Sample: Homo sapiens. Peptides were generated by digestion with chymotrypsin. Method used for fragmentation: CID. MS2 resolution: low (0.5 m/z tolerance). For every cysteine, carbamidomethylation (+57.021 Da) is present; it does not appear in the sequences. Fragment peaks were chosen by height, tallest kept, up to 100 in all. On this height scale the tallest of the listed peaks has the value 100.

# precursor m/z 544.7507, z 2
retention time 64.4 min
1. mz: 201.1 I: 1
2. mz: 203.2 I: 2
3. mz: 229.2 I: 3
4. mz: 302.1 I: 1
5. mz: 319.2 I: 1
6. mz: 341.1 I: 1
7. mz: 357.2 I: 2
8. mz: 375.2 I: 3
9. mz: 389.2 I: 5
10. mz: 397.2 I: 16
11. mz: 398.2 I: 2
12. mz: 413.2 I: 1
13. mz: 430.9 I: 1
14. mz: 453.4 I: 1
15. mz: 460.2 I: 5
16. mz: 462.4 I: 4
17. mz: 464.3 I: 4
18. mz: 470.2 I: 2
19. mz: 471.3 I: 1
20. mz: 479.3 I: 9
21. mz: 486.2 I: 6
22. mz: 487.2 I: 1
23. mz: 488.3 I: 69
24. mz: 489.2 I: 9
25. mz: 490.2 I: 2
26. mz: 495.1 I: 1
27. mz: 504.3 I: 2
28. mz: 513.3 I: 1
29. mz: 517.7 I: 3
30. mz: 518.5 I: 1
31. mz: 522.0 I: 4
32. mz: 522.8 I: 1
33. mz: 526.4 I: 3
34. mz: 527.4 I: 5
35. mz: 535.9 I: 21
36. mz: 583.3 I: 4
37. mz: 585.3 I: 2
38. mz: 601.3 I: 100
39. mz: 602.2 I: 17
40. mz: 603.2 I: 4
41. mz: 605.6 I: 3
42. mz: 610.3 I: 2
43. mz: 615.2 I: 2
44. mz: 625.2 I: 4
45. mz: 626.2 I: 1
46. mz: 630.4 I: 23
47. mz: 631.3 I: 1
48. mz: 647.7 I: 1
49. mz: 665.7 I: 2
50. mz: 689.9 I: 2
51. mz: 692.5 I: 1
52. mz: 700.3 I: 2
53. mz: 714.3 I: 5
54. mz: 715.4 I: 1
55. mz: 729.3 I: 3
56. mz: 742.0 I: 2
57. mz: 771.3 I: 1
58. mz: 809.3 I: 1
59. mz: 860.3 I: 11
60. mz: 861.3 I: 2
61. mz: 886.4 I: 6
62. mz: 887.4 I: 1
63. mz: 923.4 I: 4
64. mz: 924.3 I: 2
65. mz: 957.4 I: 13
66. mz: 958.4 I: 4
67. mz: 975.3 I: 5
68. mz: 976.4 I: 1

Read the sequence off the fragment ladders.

For precursor m/z 544.7507 and charge 2+: neutral mass 1087.487 Da.

The y series goes from the C-terminus, and its starting value is water plus a proton (19.018):
y? 375.2: +356.2 = residues left unassigned
y? 601.3: +226.1 = a mass that would fit E + P, or L/I + L/I
y? 860.3: +259.0 = a mass that would fit C(+57.02) + V, or K/Q + M
y? 975.3: +115.0 = D
From the final y ion to the full peptide (MH+): 113.2 = L/I

b ladder, starting at 1.007 for a proton, read from the N-terminus:
b2 229.2: +228.2 = a mass that would fit D + L/I, or E + V, or M + P, or N + N
b3 389.2: +160.0 = C(+57.02)
b4 488.3: +99.1 = V
b6 714.3: +226.0 = a mass that would fit E + P, or L/I + L/I
b8 886.4: +172.1 = a mass that would fit A + T, or D + G
b9 957.4: +71.0 = A
Delta mass, final b ion to full peptide (MH+ minus water): 113.1 = L/I

Together the steps give LDCV{226.0}{172.1}AL, with each open stretch written as its mass. L is written for L/I.

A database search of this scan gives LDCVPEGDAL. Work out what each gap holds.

PE weighs 226.095, for the gap of 226.0.
GD weighs 172.048, for the gap of 172.1.
The peptide's calculated mass is 1087.486 Da.

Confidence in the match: confident
Ions assigned:
| m/z | ion |
|---|---|
| 375.2 | y4 |
| 601.3 | y6 |
| 860.3 | y8 |
| 975.3 | y9 |
| 229.2 | b2 |
| 389.2 | b3 |
| 488.3 | b4 |
| 714.3 | b6 |
| 886.4 | b8 |
| 957.4 | b9 |
| 486.2 | y5-H2O |
| 583.3 | y6-H2O |
| 460.2 | a4 |
| 535.9 | parent-H2O 2+ |
| 487.2 | y5-H2O iso1 |
| 489.2 | b4 iso1 |
| 602.2 | y6 iso1 |
| 715.4 | b6 iso1 |
| 861.3 | y8 iso1 |
| 887.4 | b8 iso1 |
| 958.4 | b9 iso1 |
| 976.4 | y9 iso1 |